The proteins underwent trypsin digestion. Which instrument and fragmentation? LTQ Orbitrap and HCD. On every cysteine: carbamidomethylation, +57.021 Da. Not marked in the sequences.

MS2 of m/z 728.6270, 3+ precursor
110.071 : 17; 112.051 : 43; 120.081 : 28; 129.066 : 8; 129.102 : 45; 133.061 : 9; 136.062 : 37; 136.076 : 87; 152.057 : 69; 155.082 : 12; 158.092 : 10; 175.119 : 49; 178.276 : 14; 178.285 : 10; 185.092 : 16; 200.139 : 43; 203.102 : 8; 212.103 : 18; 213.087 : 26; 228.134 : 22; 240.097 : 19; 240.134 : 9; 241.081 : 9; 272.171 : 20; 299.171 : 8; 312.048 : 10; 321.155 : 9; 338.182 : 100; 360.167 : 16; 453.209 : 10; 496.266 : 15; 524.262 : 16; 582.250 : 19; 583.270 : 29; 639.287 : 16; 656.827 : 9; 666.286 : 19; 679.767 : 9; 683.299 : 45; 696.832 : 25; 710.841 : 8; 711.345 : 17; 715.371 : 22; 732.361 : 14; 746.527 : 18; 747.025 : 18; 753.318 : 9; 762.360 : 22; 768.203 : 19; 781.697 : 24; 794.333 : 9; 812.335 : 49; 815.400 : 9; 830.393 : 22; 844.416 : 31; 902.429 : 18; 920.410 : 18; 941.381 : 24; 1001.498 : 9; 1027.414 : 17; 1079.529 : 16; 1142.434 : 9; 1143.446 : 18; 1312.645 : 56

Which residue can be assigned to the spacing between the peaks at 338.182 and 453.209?
They sit 115.027 apart, and that matches aspartate (D) (residue mass 115.027).

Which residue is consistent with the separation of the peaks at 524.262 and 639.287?
It works out to 115.025, which fits aspartate (D) (residue mass 115.027).

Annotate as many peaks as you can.
| m/z | ion |
|---|---|
| 175.119 | y1 +R |
| 338.182 | y2 +Y |
| 453.209 | y3 +D |
| 582.250 | y4 +E |
| 683.299 | y5 +T |
| 812.335 | y6 +E |
| 941.381 | y7 +E |
| 240.134 | b2 +(-17.03)-QK |
| 524.262 | b4 +FH |
| 639.287 | b5 +D |
| 1027.414 | b9 |
| 1142.434 | b10 +D |
| 158.092 | y1-NH3 |
| 321.155 | y2-NH3 |
| 794.333 | y6-H2O |
| 496.266 | a4 |
| 110.071 | Imm-H |
| 120.081 | Imm-F |
| 136.076 | Imm-Y |

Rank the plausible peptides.
(-17.03)-QKFHDSEGDDTEETEDYR
Reliability: very strong